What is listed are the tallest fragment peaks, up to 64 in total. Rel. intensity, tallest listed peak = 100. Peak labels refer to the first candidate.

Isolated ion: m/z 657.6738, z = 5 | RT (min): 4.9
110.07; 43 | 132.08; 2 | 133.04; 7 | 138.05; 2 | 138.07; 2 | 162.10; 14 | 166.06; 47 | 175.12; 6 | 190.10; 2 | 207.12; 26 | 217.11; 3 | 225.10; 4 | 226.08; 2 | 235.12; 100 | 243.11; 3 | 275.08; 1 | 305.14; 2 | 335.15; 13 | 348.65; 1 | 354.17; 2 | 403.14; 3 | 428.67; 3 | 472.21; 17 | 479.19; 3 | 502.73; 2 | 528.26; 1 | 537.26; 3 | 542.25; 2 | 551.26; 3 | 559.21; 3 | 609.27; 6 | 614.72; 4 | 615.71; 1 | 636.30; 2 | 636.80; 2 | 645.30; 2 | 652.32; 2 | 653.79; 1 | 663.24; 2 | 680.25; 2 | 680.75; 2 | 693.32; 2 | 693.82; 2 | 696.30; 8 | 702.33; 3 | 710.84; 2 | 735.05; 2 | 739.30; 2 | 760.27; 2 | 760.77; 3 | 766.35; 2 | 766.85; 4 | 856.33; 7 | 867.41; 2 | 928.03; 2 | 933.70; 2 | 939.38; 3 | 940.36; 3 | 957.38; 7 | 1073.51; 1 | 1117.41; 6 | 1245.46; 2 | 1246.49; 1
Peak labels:
m/z 175.12: y1+ +R
m/z 335.15: y2+ +C(cam)
m/z 472.21: y3+ +H
m/z 609.27: y4+ +H
m/z 305.14: y4++
m/z 696.30: y5+ +S
m/z 348.65: y5++
m/z 856.33: y6+ +C(cam)
m/z 428.67: y6++
m/z 957.38: y7+ +T
m/z 479.19: y7++
m/z 1117.41: y8+ +C(cam)
m/z 559.21: y8++
m/z 1245.46: y9+ +Q
m/z 680.25: y10++ +N
m/z 760.27: y11++ +C(cam)
m/z 939.38: y23+++
m/z 235.12: b2+ +PH
m/z 940.36: y7-NH3+
m/z 614.72: y9-NH3++
m/z 217.11: b2-H2O+
m/z 207.12: a2+
m/z 225.10: internal HS
m/z 243.11: internal NQ
m/z 275.08: internal C(cam)N
m/z 403.14: internal NQC(cam)
m/z 652.32: internal PHSSSR
m/z 110.07: imm(H)
m/z 133.04: imm(C(cam))
m/z 680.75: y10++ M+1
m/z 760.77: y11++ M+1
Candidate peptides:
* PHPHSSSRPQSHTSNQC(cam)NQC(cam)TC(cam)SHHC(cam)R, probability 99%
PTMs: carbamidomethylation on C17, carbamidomethylation on C20, carbamidomethylation on C22 and carbamidomethylation on C26
Chemical formula: C126H194N52O45S4
Calculated mass: 3283.3373 Da
Mass error: -1.4 ppm
Matched intensity: 71%
Cleavages seen: 13 of 26
Protein match: Nuclear transition protein 2 (Tnp2, P11378)
Protein positions: 13-39
Taxon: Mus musculus
Neutral mass: 3283.333 Da
Peptide ends: one end was not made by the enzyme
Order not shown by the fragments: P1-H2, P3-H4, S5-Q16

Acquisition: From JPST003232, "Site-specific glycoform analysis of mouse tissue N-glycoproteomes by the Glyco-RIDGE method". The sample was taken from Mus musculus. The study maps site-specific N-glycoforms across six mouse tissues (kidney, liver, pancreas, spleen, stomach, testis) to compare glycan heterogeneity between tissues. It uses an MS1-based glycopeptide detection method (Glyco-RIDGE). Glycopeptides were desialylated and some were fractionated on reversed-phase (ODS) before LC-MS. The sample: material: testis. Digested with trypsin. Data were collected on LTQ Orbitrap Velos.